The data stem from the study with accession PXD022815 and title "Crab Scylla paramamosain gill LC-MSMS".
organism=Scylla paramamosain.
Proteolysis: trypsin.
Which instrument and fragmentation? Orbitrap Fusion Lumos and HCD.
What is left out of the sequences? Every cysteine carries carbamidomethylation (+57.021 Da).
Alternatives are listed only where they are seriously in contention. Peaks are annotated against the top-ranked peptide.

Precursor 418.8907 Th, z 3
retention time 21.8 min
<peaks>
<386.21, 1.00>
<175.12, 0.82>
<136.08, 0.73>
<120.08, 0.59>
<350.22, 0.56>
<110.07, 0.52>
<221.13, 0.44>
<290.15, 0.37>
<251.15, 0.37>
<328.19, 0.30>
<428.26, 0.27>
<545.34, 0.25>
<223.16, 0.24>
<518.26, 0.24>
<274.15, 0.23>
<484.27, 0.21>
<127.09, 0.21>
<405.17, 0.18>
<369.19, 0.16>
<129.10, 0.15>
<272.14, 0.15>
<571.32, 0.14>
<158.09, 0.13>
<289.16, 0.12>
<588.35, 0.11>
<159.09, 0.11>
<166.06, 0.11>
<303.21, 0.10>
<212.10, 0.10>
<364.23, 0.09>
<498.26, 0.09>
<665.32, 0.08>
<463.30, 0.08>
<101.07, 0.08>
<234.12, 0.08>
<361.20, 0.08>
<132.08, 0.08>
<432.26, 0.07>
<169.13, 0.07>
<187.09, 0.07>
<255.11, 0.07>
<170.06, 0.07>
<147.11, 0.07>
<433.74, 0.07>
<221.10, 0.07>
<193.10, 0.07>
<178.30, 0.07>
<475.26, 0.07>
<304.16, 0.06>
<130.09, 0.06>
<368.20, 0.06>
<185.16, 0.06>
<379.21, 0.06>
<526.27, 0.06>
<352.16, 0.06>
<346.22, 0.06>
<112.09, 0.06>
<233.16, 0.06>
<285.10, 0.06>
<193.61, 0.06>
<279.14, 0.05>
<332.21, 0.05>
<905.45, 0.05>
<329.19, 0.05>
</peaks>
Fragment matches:
y1+ +R: 175.12
y2+ +N: 289.16
y3+ +P: 386.21
y3++: 193.61
y7+: 905.45
b3+ +VIH: 350.22
b4+ +I: 463.30
y1-NH3+: 158.09
y2-NH3+: 272.14
y3-H2O+: 368.20
y3-NH3+: 369.19
b3-H2O+: 332.21
a2+: 185.16
int(IHI): 364.23
int(HIQ): 379.21
Q immonium: 101.07
H immonium: 110.07
R-NH3 immonium: 112.09
Y immonium: 136.08
Best match: VIHIQYDPNR [high]
Mods: none; Chemical formula: C56H87N17O16; Calculated mass: 1253.6517 Da; Precursor mass error: -1.1 ppm; Share of listed intensity explained: 43%; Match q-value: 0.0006; From protein: 39S ribosomal protein L2, mitochondrial (O3P69_015887, A0AAW0T8Q7); Location: 125-134; Protein's organism: Scylla paramamosain; Observed mass: 1253.650 Da; Order not shown by the fragments: V1-H3, Q5-D7